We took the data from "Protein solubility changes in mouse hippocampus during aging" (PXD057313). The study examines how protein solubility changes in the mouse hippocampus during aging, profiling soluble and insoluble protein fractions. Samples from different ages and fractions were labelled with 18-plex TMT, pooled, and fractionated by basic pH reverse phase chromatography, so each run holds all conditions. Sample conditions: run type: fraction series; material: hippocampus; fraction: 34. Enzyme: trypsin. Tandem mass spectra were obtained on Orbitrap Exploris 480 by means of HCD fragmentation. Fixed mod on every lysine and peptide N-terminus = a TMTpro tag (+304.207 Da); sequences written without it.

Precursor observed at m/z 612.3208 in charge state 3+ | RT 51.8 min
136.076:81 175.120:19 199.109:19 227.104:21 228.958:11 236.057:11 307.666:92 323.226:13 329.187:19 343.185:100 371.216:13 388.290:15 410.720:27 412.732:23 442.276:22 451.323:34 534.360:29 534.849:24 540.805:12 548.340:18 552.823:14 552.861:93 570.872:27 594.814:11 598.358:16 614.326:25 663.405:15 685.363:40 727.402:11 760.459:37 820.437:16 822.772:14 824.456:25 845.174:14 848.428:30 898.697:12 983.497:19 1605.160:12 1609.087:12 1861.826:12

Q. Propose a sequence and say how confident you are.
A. HGDAYYPEM[Oxidation]K, very strong, 99%

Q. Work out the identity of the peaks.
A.
ion	m/z
b_4^2	343.185
b_3^2	307.666
imm. Y	136.076
b_4	685.363
y_4-CH4SO	760.459
y_1	451.323
b_5	848.428
y_2-CH4SO	534.360
b_3	614.326
y_4	824.456
y_4^2	412.732
b_1	442.276
internal PE	227.104
internal PE-CO	199.109
a_5	820.437
y_2	598.358
y_3-CH4SO	663.405
y_3	727.402

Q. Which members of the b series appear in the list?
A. b1, b3, b4 and b5.

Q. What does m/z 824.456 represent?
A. The peak at m/z 824.456 is assigned to y_4, which represents the last 4 residues (PEMK), charge 1+.

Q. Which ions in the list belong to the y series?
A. y1, y2, y3 and y4.

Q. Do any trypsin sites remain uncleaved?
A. It has none.